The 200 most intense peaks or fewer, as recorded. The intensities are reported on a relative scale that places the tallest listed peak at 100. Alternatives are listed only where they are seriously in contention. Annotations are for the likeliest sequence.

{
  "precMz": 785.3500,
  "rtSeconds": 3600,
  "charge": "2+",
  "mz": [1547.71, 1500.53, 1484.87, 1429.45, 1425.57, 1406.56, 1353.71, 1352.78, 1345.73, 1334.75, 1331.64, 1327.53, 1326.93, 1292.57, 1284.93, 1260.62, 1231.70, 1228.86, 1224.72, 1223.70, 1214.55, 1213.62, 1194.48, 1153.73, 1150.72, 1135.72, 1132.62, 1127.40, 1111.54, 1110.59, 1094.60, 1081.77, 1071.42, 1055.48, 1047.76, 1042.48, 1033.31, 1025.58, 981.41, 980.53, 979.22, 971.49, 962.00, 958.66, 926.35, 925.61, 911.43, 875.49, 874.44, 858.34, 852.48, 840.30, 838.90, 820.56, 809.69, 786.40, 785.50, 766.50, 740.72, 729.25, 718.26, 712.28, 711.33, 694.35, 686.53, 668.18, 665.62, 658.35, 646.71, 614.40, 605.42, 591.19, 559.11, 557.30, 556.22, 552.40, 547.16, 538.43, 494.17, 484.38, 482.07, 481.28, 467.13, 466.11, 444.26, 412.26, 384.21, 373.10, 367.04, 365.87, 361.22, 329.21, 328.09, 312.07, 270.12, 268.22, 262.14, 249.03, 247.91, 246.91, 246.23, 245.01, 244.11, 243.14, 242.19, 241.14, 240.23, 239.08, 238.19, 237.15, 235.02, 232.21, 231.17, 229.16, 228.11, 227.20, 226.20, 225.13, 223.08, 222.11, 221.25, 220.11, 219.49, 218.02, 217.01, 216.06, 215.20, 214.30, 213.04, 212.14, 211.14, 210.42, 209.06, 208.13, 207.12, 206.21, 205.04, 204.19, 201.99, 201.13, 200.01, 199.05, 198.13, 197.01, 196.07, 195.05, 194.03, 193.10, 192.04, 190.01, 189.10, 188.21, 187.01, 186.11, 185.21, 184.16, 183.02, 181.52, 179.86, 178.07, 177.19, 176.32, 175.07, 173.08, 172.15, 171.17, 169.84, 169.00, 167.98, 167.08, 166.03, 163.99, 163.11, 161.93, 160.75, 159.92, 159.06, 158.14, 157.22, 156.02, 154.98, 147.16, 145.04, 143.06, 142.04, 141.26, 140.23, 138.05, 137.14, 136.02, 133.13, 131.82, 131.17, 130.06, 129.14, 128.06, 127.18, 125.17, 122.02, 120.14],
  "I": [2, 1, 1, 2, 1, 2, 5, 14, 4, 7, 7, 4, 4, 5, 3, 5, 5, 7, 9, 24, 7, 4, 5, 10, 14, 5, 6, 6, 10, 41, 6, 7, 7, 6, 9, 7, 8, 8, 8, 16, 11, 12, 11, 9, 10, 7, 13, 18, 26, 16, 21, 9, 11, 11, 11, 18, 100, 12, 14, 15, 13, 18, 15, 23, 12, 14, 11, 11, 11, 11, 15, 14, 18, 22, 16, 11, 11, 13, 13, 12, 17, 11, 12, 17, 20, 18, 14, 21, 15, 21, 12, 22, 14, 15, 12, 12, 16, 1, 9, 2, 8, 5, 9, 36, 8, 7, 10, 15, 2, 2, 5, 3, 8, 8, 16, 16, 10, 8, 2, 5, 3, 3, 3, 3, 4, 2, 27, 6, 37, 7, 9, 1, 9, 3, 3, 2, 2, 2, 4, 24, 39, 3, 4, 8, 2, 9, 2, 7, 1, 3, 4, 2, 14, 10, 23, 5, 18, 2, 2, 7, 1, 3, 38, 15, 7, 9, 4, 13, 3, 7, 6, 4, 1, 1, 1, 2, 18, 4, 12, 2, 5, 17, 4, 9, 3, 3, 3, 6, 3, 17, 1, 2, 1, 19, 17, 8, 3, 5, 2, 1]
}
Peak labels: 120.14 -> imm(F), 129.14 -> y1-H2O+, 147.16 -> y1+, 185.21 -> a2+, 195.05 -> b2-H2O+, 200.01 -> y2-H2O+, 213.04 -> b2+, 328.09 -> b3+, 412.26 -> y4+, 481.28 -> b5-H2O+, 559.11 -> y5+, 658.35 -> y6+, 712.28 -> b7+, 729.25 -> y7+, 858.34 -> y8+, 1071.42 -> y10+, 1406.56 -> b14-NH3+
Peptide candidates:
  DPDGNNVEAVFHGAQ 99%
Mods: none | Calculated monoisotopic mass: 1568.6855 Da | Precursor mass error: -0.1 ppm | Bond coverage: 9 of 14 | Organism: Mycolicibacterium smegmatis | Observed mass: 1568.685 Da | Residues the ladder does not order: D1-P2, G4-N5, N6-V7, H12-A14

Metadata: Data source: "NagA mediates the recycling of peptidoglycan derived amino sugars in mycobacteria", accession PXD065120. Species sampled: Mycolicibacterium smegmatis. Protein cleavage by trypsin. The data come from Orbitrap Fusion. Fragment m/z values are accurate only to about 0.5.